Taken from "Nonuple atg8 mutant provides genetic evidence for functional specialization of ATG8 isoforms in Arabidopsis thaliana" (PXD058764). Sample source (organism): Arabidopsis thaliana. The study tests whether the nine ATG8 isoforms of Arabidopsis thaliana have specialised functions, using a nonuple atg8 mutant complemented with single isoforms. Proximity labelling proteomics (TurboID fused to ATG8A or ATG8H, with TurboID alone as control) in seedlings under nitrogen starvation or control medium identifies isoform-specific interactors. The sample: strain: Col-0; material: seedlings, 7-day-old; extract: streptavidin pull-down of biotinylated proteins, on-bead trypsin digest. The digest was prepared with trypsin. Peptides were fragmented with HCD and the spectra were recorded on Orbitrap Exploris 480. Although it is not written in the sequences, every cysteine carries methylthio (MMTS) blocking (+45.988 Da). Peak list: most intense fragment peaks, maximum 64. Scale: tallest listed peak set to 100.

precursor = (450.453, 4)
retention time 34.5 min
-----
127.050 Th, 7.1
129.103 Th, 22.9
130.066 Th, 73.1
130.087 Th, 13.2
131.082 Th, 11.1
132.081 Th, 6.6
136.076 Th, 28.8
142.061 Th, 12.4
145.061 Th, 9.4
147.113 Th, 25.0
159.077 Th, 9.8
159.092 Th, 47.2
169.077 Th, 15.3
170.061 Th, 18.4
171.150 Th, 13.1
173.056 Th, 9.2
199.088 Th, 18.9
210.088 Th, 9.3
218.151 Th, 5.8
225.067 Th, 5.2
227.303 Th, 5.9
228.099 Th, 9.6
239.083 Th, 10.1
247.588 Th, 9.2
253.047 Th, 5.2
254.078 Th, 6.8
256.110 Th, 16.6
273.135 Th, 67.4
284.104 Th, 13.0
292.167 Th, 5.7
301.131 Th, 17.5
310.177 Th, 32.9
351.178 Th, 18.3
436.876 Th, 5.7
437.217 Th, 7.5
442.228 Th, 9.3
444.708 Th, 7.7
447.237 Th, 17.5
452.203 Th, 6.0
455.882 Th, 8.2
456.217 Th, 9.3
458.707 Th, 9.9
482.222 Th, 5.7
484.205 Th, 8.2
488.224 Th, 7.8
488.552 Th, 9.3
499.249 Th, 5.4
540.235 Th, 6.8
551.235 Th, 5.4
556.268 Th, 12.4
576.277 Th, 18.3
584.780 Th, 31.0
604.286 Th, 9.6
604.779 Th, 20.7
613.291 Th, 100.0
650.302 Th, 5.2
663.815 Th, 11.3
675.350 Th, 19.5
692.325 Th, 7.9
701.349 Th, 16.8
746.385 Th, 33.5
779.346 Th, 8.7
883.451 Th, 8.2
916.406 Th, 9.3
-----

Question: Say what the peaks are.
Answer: {"y(11)^2": 613.291, "a(2)": 273.135, "imm W": 159.092, "y(6)": 746.385, "y(2)": 310.177, "y(10)^2": 584.780, "imm Y": 136.076, "y(1)": 147.113, "y(1)-H2O": 129.103, "y(11)-NH3^2": 604.779, "y(5)": 675.350, "y(4)": 576.277, "b(2)": 301.131, "y(3)": 447.237, "y(1)-NH3": 130.087, "b(2)-NH3": 284.104, "y(9)^2": 556.268, "y(12)^2": 663.815, "internal-GT-CO": 131.082, "internal-GT": 159.077, "y(11)-H2O^2": 604.286, "internal-DG-CO": 145.061, "y(7)^2": 442.228, "internal-DG": 173.056, "y(7)": 883.451, "y(13)^2": 692.325, "internal-HAVE": 437.217, "y(2)-H2O": 292.167, "y(8)^2": 499.249}

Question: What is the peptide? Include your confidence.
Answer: NWDGTGGNNHAVEHYK 99%

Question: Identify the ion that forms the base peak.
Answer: The peak at m/z 613.291 is assigned to y(11)^2, which represents the last 11 residues (GGNNHAVEHYK), charge 2+.